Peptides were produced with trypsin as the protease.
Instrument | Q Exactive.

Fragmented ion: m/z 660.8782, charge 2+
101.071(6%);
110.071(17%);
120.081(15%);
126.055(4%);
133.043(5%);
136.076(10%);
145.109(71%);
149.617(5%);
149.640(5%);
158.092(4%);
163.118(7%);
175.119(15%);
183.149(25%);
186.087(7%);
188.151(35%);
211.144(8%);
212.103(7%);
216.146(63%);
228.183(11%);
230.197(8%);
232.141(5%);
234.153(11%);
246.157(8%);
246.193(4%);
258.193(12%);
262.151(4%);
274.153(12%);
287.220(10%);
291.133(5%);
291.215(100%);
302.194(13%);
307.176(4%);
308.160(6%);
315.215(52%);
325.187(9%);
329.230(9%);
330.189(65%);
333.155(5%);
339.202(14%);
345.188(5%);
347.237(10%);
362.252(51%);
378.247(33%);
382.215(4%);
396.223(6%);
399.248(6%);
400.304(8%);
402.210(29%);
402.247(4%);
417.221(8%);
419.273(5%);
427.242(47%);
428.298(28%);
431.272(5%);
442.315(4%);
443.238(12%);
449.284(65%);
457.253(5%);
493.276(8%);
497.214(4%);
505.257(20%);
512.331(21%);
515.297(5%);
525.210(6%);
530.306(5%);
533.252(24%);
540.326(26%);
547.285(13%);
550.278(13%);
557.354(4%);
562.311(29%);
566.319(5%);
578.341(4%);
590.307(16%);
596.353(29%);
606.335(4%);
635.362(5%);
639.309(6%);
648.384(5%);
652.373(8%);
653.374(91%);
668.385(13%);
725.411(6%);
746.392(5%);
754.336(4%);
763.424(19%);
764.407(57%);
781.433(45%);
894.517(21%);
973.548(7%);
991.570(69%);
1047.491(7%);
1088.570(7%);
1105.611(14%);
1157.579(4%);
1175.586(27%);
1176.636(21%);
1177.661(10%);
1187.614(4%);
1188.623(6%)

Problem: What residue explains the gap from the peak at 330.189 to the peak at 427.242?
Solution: Subtraction gives 97.053, which matches the residue mass of proline (P) (97.053).

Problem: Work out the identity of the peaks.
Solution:
  291.22 y1 +K[iTRAQ4plex]
  362.25 y2 +A
  449.28 y3 +S
  596.35 y4 +F
  653.37 y5 +G
  781.43 y6 +Q
  894.52 y7 +I
  991.57 y8 +P
  1105.61 y9 +N
  216.15 b1 +[iTRAQ4plex]-A
  330.19 b2 +N
  427.24 b3 +P
  540.33 b4 +I
  668.39 b5 +Q
  725.41 b6 +G
  431.27 y3-H2O
  578.34 y4-H2O
  635.36 y5-H2O
  763.42 y6-H2O
  764.41 y6-NH3
  382.22 y6-H2O 2+
  188.15 a1
  302.19 a2
  399.25 a3
  512.33 a4
  158.09 internal-QG-CO
  183.15 internal-PI-CO
  186.09 internal-QG
  211.14 internal-PI
  212.10 internal-NP
  325.19 internal-NPI
  333.16 internal-QGF
  339.20 internal-PIQ
  396.22 internal-PIQG
  101.07 imm. Q
  120.08 imm. F
  145.11 cleaved tag

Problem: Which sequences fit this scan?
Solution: [iTRAQ4plex]-ANPIQGFSAK[iTRAQ4plex] (firm, 99%)

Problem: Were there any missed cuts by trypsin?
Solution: No site was missed.